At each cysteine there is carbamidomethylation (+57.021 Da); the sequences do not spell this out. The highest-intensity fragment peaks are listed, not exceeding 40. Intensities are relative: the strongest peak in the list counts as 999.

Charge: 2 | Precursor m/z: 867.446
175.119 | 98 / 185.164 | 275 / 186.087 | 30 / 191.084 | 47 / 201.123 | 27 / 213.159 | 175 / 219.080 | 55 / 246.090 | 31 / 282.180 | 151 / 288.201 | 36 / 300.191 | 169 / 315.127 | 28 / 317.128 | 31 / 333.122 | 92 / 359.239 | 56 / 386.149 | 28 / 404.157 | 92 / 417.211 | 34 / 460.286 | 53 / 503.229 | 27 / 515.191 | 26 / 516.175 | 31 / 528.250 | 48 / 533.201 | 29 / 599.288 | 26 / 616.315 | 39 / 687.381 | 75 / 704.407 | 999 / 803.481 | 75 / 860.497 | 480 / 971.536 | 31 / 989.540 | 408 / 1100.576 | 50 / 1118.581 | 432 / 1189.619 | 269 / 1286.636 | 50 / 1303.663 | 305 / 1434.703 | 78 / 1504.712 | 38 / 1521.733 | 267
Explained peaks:
ion	m/z
y(1)	175.119
a(2)	185.164
internal-NA	186.087
internal-SM-28	191.084
internal-IS	201.123
b(2)	213.159
internal-SM	219.080
internal-MN	246.090
b(3)-18	282.180
y(2)	288.201
b(3)	300.191
internal-NAE	315.127
internal-MNA	317.128
internal-SMN	333.122
y(3)	359.239
internal-SMNA	404.157
internal-PFTA	417.211
y(4)	460.286
b(5)-17	528.250
b(6)-17	599.288
b(6)	616.315
y(6)-17	687.381
y(6)	704.407
y(7)	803.481
y(8)	860.497
y(9)-18	971.536
y(9)	989.540
y(10)-18	1100.576
y(10)	1118.581
y(11)	1189.619
y(12)-17	1286.636
y(12)	1303.663
y(13)	1434.703
y(14)-17	1504.712
y(14)	1521.733
Match: VISMNAEEGVPFTAIR (0.99)
Modified residues: none
Chemical formula: C76H124N20O24S
Share of listed intensity explained: 97%
Order not fixed by the main ion series: V1-I2, P11-F12

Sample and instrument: Sample details: run type: standard. MS2 fragmentation method: HCD. The sample consists of synthetic peptides.